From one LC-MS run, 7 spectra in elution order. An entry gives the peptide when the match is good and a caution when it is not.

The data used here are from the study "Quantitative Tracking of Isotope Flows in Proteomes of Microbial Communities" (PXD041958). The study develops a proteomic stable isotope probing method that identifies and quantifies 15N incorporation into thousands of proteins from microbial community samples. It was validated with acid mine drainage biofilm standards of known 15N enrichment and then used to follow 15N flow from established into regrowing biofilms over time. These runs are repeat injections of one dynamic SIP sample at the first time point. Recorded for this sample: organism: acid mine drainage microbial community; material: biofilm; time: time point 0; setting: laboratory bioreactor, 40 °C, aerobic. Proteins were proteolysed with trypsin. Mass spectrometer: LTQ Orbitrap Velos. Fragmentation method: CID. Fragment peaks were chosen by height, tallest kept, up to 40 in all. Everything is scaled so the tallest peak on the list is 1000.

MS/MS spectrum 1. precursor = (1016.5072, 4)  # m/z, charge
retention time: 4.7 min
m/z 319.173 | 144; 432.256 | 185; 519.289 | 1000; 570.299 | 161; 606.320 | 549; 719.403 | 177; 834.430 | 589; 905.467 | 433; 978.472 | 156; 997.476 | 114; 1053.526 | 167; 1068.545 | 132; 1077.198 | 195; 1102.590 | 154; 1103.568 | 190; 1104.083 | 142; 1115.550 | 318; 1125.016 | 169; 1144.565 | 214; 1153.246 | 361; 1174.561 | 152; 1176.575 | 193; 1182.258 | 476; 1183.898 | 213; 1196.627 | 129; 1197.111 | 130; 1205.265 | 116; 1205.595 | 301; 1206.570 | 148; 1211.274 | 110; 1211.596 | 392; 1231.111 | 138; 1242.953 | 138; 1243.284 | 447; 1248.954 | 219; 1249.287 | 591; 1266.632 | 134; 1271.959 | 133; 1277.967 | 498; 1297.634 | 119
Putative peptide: GFDDGEITHVHGEVNPVSDLEVIETELLLADLSSLSGR, 0.60
Matched peaks:
* 319.173 = y3
* 432.256 = y4
* 519.289 = y5
* 606.320 = y6
* 719.403 = y7
* 834.430 = y8
* 905.467 = y9
* 1053.526 = b29^3
* 1077.198 = b30^3
* 1115.550 = b31^3
* 1153.246 = b32^3
* 1182.258 = b33^3
* 1211.274 = b34^3
* 1248.954 = b35^3
* 1249.287 = b35^3 isotope
* 1277.967 = b36^3

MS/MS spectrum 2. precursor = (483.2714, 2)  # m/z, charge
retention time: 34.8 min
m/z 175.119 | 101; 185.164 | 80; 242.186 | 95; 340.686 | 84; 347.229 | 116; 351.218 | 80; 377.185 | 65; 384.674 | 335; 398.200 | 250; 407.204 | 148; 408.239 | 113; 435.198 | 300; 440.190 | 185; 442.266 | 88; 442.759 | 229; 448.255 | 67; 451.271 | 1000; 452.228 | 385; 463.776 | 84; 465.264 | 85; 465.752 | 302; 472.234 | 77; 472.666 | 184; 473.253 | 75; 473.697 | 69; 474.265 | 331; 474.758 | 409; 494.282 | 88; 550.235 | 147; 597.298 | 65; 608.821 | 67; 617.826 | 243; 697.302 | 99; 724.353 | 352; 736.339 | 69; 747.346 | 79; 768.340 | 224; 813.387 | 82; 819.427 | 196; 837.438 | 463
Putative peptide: KLTM[+15.9949]ESLK, 0.50
Matched peaks:
* 242.186 = b2
* 347.229 = y3
* 451.271 = parent-CH4SO^2
* 474.265 = parent-H2O^2
* 474.758 = parent-NH3^2
* 724.353 = y6
* 819.427 = b7
* 837.438 = y7

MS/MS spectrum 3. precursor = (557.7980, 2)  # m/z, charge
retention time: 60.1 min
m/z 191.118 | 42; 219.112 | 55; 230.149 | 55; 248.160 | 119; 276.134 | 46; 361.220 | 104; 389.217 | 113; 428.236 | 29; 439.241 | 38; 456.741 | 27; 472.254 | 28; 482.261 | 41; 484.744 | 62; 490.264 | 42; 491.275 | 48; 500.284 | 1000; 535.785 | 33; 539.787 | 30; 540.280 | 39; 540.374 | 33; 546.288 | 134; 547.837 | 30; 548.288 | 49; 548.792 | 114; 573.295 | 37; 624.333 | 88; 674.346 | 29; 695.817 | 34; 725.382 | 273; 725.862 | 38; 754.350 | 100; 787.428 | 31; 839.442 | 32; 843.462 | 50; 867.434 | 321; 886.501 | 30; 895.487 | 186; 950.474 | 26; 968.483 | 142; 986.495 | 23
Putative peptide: DRSFTFITK, 0.85
Precursor mass error: -0.4 ppm
Explained intensity: 55%
Backbone bonds with an ion: 5 of 8
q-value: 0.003
Stretches of unproven order: S3-F6
Matched peaks:
* 230.149 = y2-H2O
* 248.160 = y2
* 484.744 = b8^2
* 491.275 = y8-H2O^2
* 500.284 = y8^2
* 548.792 = parent-H2O^2
* 754.350 = b6
* 839.442 = a7
* 843.462 = y7
* 867.434 = b7
* 950.474 = b8-H2O
* 968.483 = b8

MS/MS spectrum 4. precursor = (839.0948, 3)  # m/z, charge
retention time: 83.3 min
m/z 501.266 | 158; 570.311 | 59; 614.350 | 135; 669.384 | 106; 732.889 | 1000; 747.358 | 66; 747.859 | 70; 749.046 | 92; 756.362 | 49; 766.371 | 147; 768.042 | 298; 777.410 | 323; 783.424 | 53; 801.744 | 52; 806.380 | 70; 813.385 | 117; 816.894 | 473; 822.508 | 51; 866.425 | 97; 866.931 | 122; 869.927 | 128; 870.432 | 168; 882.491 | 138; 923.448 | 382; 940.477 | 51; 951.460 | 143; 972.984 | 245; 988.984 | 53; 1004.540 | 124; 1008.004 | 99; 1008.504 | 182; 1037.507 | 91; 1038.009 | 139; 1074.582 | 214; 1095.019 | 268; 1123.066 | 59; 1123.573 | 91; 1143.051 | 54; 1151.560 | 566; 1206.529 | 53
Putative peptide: no reliable match

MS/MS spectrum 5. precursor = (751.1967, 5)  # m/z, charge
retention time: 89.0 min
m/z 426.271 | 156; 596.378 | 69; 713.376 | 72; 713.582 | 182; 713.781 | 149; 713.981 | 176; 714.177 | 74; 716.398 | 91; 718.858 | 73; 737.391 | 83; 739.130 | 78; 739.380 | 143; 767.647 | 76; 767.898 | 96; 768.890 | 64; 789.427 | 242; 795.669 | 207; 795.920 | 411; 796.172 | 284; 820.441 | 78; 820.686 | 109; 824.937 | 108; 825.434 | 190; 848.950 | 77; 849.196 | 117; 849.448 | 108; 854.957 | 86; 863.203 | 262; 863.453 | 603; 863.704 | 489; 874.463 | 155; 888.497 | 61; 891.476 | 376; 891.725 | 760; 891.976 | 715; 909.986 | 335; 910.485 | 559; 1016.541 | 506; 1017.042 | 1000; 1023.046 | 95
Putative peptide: none found

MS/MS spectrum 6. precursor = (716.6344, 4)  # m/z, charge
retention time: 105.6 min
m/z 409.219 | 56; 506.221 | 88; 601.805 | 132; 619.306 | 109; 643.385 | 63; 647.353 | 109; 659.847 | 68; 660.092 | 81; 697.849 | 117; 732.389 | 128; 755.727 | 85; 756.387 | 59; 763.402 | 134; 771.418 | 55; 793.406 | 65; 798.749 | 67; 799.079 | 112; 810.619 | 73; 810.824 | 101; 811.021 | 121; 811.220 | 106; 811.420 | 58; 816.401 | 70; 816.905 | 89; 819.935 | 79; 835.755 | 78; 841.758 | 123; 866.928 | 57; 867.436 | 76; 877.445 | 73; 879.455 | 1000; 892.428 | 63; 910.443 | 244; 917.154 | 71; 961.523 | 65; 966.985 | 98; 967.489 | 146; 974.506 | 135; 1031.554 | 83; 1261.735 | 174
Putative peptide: unassigned

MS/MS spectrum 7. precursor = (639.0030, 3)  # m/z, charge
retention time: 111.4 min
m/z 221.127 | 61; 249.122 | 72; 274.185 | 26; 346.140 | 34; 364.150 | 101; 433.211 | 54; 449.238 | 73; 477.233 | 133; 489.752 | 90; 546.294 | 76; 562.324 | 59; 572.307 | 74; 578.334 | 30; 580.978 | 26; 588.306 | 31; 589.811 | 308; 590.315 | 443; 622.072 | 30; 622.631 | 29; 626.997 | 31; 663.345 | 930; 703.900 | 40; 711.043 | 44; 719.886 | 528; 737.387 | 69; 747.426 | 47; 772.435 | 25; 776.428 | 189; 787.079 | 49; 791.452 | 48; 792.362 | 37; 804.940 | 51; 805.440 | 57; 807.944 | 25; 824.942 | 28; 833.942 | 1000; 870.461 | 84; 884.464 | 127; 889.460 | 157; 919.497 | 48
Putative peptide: unknown